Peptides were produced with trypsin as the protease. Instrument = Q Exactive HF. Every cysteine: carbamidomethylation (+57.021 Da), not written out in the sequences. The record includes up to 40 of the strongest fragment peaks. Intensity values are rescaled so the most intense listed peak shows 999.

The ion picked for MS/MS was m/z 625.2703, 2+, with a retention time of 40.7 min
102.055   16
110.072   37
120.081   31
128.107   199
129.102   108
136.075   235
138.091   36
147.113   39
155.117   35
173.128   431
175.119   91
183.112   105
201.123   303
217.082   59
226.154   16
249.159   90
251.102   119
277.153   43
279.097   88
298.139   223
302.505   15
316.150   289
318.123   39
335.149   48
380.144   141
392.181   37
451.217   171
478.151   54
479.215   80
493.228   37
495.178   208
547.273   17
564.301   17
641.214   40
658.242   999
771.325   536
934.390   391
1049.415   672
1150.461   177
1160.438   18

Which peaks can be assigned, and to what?
ion	m/z
y4	658.242
y7	1049.415
y5	771.325
a2	173.128
y6	934.390
b2	201.123
b3	316.150
imm Y	136.075
b3-H2O	298.139
y3	495.178
y8	1150.461
a4	451.217
TDY internal	380.144
DY-CO internal	251.102
b2-H2O	183.112
y1	175.119
YI-CO internal	249.159
DY internal	279.097
b4	479.215
TD internal	217.082
y3-NH3	478.151
y2	335.149
YI internal	277.153
y4-NH3	641.214
y2-NH3	318.123
TDYI internal	493.228
DYI internal	392.181

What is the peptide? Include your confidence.
  VTDYIYCCR, probability 0.99

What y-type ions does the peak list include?
y1, y2, y3, y4, y5, y6, y7 and y8.